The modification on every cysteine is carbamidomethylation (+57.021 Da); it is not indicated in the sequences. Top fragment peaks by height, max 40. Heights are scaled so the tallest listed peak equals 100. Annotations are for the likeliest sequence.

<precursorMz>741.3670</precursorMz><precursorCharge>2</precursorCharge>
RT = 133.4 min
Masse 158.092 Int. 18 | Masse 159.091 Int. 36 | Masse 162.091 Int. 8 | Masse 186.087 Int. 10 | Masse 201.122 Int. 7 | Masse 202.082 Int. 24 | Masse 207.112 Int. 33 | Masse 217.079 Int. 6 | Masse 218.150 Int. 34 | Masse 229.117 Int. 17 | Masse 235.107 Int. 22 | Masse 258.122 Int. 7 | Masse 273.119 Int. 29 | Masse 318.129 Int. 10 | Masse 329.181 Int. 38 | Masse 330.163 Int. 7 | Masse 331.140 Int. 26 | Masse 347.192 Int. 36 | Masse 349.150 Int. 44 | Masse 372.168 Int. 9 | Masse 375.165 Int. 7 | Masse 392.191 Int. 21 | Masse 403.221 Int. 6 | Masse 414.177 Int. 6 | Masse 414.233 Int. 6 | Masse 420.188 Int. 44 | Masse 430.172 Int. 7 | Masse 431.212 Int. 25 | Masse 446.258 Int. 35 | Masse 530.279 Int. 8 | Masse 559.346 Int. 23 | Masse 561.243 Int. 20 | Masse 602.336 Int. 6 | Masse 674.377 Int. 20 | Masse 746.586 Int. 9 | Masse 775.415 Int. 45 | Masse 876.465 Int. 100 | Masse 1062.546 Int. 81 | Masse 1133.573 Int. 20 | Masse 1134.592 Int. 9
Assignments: 218.150 [y2 +AK] | 347.192 [y3 +E] | 446.258 [y4 +V] | 559.346 [y5 +L] | 674.377 [y6 +D] | 775.415 [y7 +T] | 876.465 [y8 +T] | 1062.546 [y9 +W] | 1133.573 [y10 +A] | 235.107 [b2 +FS] | 349.150 [b3 +N] | 420.188 [b4 +A] | 201.122 [y2-NH3] | 329.181 [y3-H2O] | 330.163 [y3-NH3] | 331.140 [b3-H2O] | 207.112 [a2] | 392.191 [a4] | 158.092 [NA-CO internal] | 186.087 [NA internal] | 202.082 [SN internal] | 229.117 [DL internal] | 258.122 [AW internal] | 273.119 [SNA internal] | 318.129 [TTD internal] | 372.168 [NAW internal] | 431.212 [TTDL internal] | 159.091 [imm W]
ID: FSNAWTTDLVEAK
How sure: 99%
PTMs: none
Calculated mass: 1480.7198 Da
Residues the ladder does not order: F1-S2, A12-K13

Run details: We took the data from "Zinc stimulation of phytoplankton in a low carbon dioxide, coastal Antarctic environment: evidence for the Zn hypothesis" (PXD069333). Sample conditions: organism: marine phytoplankton community (marine metagenome); material: seawater particulate biomass on GFF filter; setting: coastal Antarctic surface ocean, shipboard incubation. The protease used was trypsin. The peptides were measured on Orbitrap Fusion.